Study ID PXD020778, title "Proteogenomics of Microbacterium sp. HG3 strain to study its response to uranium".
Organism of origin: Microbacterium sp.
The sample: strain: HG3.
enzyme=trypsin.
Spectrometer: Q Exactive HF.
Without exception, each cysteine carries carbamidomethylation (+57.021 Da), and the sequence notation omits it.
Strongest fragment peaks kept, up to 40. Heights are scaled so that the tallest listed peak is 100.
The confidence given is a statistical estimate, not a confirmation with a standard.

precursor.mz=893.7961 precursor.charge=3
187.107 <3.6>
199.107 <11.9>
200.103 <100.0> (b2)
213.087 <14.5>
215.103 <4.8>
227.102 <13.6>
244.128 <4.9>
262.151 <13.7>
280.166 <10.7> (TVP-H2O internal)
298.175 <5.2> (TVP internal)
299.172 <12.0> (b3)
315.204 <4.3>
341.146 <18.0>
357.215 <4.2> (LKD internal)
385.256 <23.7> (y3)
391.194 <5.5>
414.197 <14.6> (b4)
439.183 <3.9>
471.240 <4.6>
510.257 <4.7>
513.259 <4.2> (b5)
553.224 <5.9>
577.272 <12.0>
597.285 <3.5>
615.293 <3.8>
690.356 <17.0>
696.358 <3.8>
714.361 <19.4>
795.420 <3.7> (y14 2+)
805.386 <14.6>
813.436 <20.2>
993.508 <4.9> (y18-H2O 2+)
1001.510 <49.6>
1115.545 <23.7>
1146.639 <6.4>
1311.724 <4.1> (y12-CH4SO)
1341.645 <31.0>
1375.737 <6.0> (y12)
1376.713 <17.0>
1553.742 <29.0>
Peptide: AQVDVYTLAEDVTEGLKDM[Oxidation]TVPLR
Chance of being right: 55%
Next best: AQVDVYTLAENVTEGLKDM[Oxidation]TVPLR selected as M+1 - 35%
Different peptides fit this precursor.